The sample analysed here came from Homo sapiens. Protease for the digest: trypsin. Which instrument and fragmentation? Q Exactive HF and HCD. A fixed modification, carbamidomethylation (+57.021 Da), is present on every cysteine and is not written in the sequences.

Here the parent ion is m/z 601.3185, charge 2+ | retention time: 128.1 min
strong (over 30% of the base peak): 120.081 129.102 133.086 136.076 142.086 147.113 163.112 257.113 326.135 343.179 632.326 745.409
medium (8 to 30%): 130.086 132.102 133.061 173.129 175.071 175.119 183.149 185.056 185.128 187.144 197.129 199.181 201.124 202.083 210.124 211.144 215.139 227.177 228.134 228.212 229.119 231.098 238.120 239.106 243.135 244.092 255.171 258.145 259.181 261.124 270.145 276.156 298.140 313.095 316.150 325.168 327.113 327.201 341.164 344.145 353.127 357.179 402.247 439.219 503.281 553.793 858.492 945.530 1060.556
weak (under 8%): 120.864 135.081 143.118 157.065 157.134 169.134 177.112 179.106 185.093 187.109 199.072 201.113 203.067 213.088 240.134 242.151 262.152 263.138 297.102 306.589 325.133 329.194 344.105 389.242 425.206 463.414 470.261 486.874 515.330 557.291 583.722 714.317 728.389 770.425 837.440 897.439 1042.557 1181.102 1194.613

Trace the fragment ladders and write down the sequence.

The precursor's neutral mass is 1200.622 Da, given m/z 601.3185 and charge 2+.

Reading the y ions from the C-terminus, with water plus a proton (19.018) as the start:
y1 147.113: +128.095 = K
y2 276.156: +129.043 = E
y3 389.242: +113.086 = L/I
y4 503.281: +114.039 = N
y5 632.326: +129.045 = E
y6 745.409: +113.083 = L/I
y7 858.492: +113.083 = L/I
y8 945.530: +87.038 = S
y9 1060.556: +115.026 = D
How far from the last y ion to MH+? 141.07 = V with the terminal +42.01

b series read N-terminus first; origin at a proton (1.007):
b1 142.086: +141.079 = V with the terminal +42.01
b2 257.113: +115.027 = D
b3 344.145: +87.032 = S

The peptide comes out as (ac)-VDSLLENLEK, calculated mass 1200.624 Da. These steps cannot tell L from I.

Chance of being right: 90%
Peak assignments: 129.102 is y1-18, 130.086 is y1-17, 142.086 is b1, 147.113 is y1, 229.119 is a2, 239.106 is b2-18, 257.113 is b2, 258.145 is y2-18, 276.156 is y2, 316.150 is a3, 326.135 is b3-18, 344.145 is b3, 357.179 is int(LEN), 389.242 is y3, 439.219 is b4-18, 470.261 is int(LLEN), 503.281 is y4, 632.326 is y5, 728.389 is y6-17, 745.409 is y6, 858.492 is y7, 945.530 is y8, 1060.556 is y9